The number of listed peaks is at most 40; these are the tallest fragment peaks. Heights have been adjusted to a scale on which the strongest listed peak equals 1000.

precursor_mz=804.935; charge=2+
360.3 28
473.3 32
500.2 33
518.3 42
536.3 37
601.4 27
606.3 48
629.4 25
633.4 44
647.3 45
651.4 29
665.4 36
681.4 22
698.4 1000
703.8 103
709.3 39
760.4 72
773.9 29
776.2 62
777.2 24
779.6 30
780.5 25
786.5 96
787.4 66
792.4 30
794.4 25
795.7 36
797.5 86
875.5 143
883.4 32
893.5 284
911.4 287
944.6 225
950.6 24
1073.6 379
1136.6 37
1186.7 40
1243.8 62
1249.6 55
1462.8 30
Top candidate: TTYGIEFVPGAINVK
Estimated probability: 99%
Competing matches: none close
Chemical formula: C75H117N17O22
Intensity explained: 78%
Measured neutral mass: 1607.855 Da
Stretches of unproven order: G10-A11, N13-V14
Annotation:
ion	m/z
y3+	360.3
y4+	473.3
y6+	601.4
y7+	698.4
y8+	797.5
y9+	944.6
y10+	1073.6
y11+	1186.7
y12+	1243.8
y13++	703.8
b5+	536.3
b6+	665.4
b8+	911.4
b11+	1136.6
b12+	1249.6
b14+	1462.8
y7-NH3+	681.4
y8-H2O+	779.6
b5-H2O+	518.3
b6-H2O+	647.3
b7-H2O+	794.4
b8-H2O+	893.5
a8+	883.4

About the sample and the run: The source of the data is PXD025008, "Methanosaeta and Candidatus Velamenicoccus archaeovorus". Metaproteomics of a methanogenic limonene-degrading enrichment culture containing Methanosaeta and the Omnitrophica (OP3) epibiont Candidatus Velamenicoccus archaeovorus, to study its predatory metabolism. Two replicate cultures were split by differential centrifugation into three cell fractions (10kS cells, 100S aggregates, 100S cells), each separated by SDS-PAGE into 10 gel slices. Conditions of this sample: run type: fraction series; organism: Methanosaeta and Candidatus Velamenicoccus archaeovorus (enrichment culture); material: cells; medium: methanogenic medium with limonene as carbon source; fraction: gel slice 10. The peptides come from proteins digested with trypsin. Run on LTQ Orbitrap Velos, fragmented with CID. MS2 resolution: low (0.5 m/z tolerance).